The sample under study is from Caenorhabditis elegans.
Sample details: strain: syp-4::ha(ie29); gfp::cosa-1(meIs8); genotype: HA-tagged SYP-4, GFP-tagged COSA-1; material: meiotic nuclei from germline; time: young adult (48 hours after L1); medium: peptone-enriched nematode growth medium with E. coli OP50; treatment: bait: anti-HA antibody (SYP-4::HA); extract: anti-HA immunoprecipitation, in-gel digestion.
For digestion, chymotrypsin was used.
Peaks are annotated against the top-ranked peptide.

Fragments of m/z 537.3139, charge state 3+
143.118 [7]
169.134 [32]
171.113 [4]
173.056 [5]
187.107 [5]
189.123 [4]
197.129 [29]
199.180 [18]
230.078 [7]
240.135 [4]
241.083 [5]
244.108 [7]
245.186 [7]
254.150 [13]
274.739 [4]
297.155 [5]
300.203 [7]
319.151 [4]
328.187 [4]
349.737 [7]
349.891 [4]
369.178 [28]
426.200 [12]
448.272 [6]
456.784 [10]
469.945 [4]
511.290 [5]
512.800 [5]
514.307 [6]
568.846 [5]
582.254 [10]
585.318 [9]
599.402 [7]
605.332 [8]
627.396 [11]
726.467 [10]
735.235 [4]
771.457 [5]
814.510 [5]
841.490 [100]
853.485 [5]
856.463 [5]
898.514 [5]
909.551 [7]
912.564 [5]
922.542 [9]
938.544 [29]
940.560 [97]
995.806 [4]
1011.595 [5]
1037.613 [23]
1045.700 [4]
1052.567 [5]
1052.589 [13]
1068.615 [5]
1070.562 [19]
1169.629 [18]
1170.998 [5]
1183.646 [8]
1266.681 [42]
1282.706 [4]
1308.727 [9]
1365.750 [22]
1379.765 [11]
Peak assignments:
y2 +LL: 245.186
b5: 514.307
b6 +I: 627.396
b7 +V: 726.467
b8 +D: 841.490
b9 +V: 940.560
b10 +P: 1037.613
b11++ +V: 568.846
b13 +GD: 1308.727
b14 +G: 1365.750
b9-H2O: 922.542
a6: 599.402
a9: 912.564
int. GDG: 230.078
int. PVG: 254.150
int. IVD: 328.187
int. PVGD: 369.178
int. PVGDG: 426.200
Call: KRTGAIVDVPVGDGLL (99%)
Mods: none
Theoretical neutral mass: 1608.9199 Da
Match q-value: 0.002
From protein: ATP synthase subunit alpha, mitochondrial (atp-1, Q9XXK1)
Protein's organism: Caenorhabditis elegans
Termini: one end was not made by the enzyme